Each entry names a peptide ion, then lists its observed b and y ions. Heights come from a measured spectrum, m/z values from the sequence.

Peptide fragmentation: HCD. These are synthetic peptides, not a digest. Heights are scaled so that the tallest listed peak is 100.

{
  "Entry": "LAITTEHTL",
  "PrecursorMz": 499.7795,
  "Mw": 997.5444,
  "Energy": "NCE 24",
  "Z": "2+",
  "peakList": {"132.102": [2, "y1"],"185.128": [85, "b2"],"233.150": [4, "y2"],"298.213": [20, "b3"],"370.208": [9, "y3"],"399.260": [9, "b4"],"407.719": [44, "y7++"],"434.232": [7, "b8++"],"443.237": [2, "y8++"],"499.251": [12, "y4"],"600.299": [34, "y5"],"701.346": [100, "y6"],"766.409": [2, "b7"],"814.430": [89, "y7"],"867.457": [4, "b8"],"885.468": [28, "y8"]}
}

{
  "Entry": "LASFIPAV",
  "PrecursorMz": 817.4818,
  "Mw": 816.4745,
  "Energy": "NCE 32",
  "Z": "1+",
  "peakList": {"185.128": [12, "b2"],"189.123": [4, "y2"],"272.160": [21, "b3"],"286.176": [100, "y3"],"399.260": [9, "y4"],"419.229": [47, "b4"],"532.313": [10, "b5"]}
}

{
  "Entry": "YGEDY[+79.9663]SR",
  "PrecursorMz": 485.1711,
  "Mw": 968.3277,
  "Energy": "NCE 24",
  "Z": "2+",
  "peakList": {"175.119": [2, "y1"],"221.092": [45, "b2"],"262.151": [9, "y2"],"350.135": [12, "b3"],"375.129": [7, "y5++"],"403.639": [5, "y6++"],"465.162": [8, "b4"],"505.181": [19, "y3"],"620.208": [45, "y4"],"708.191": [1, "b5"],"749.250": [31, "y5"],"806.272": [100, "y6"]}
}

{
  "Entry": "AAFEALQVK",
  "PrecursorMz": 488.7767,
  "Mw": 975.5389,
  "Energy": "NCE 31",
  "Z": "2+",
  "peakList": {"143.081": [27, "b2"],"147.113": [9, "y1"],"246.181": [16, "y2"],"290.150": [9, "b3"],"374.240": [15, "y3"],"417.740": [14, "y7++"],"419.193": [5, "b4"],"487.324": [25, "y4"],"490.230": [1, "b5"],"558.361": [100, "y5"],"687.404": [75, "y6"],"834.472": [49, "y7"],"905.509": [6, "y8"]}
}

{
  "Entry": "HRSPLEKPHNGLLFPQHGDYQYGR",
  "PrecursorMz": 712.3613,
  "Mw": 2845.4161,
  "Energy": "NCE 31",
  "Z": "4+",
  "peakList": {"175.119": [8, "y1"],"232.140": [5, "y2"],"294.167": [12, "b2"],"360.693": [2, "b6++"],"381.199": [5, "b3"],"395.204": [5, "y3"],"418.555": [2, "b11+++"],"424.741": [8, "b7++"],"456.249": [10, "b12+++"],"473.267": [5, "b8++"],"493.944": [12, "b13+++"],"498.220": [65, "y8++"],"523.262": [8, "y4"],"541.796": [20, "b9++"],"542.967": [5, "b14+++"],"591.336": [8, "b5"],"598.818": [8, "b10++"],"610.776": [38, "y10++"],"627.329": [5, "b11++"],"634.640": [8, "y16+++"],"663.690": [8, "b17+++"],"666.990": [18, "y17+++"],"682.698": [5, "b18+++"],"683.871": [18, "b12++"],"686.326": [30, "y5"],"709.689": [5, "y18+++"],"720.379": [30, "b6"],"721.040": [10, "b19+++"],"740.413": [48, "b13++"],"801.353": [15, "y6"],"813.947": [100, "b14++"],"818.081": [2, "b21+++"],"825.905": [12, "y14++"],"848.474": [35, "b7"],"858.374": [83, "y7"],"862.473": [2, "b15++"],"882.926": [12, "y15++"],"926.502": [40, "b16++"],"951.456": [20, "y16++"],"995.433": [40, "y8"],"999.982": [5, "y17++"],"1123.492": [8, "y9"],"1220.544": [20, "y10"],"1367.613": [2, "y11"]}
}

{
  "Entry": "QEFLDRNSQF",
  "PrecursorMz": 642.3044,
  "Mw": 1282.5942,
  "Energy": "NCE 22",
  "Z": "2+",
  "peakList": {"166.086": [13, "y1"],"258.108": [7, "b2"],"294.145": [4, "y2"],"405.177": [3, "b3"],"495.736": [4, "b8++"],"559.765": [14, "b9++"],"633.288": [100, "b5"],"651.321": [4, "y5"],"766.348": [9, "y6"],"879.432": [8, "y7"],"990.464": [4, "b8"],"1026.500": [13, "y8"],"1118.522": [2, "b9"],"1155.543": [2, "y9"]}
}

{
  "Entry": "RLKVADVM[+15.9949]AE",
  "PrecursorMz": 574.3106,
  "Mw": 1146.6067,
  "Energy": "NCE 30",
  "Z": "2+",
  "peakList": {"148.060": [31, "y1"],"219.098": [67, "y2"],"270.192": [9, "b2"],"342.214": [9, "b6++"],"366.133": [58, "y3"],"391.748": [31, "b7++"],"398.287": [18, "b3"],"465.201": [11, "y4"],"465.266": [100, "b8++"],"497.356": [24, "b4"],"500.784": [76, "b9++"],"568.393": [27, "b5"],"651.265": [4, "y6"],"683.420": [82, "b6"],"782.488": [62, "b7"],"929.524": [38, "b8"],"1000.561": [4, "b9"]}
}

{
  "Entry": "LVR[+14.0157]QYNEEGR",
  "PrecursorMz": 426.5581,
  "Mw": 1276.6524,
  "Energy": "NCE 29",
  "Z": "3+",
  "peakList": {"175.119": [20, "y1"],"213.160": [7, "b2"],"232.140": [83, "y2"],"361.183": [79, "y3"],"383.277": [8, "b3"],"394.724": [6, "b6++"],"490.226": [100, "y4"],"511.335": [28, "b4"],"533.257": [34, "y8++"],"582.791": [80, "y9++"],"604.269": [46, "y5"],"674.398": [11, "b5"]}
}

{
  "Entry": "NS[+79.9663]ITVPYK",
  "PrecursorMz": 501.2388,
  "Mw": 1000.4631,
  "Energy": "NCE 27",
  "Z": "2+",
  "peakList": {"147.113": [14, "y1"],"282.049": [10, "b2"],"310.176": [7, "y2"],"395.133": [2, "b3"],"407.229": [100, "y3"],"496.180": [2, "b4"],"506.297": [18, "y4"],"607.345": [63, "y5"],"720.429": [15, "y6"],"887.427": [4, "y7"]}
}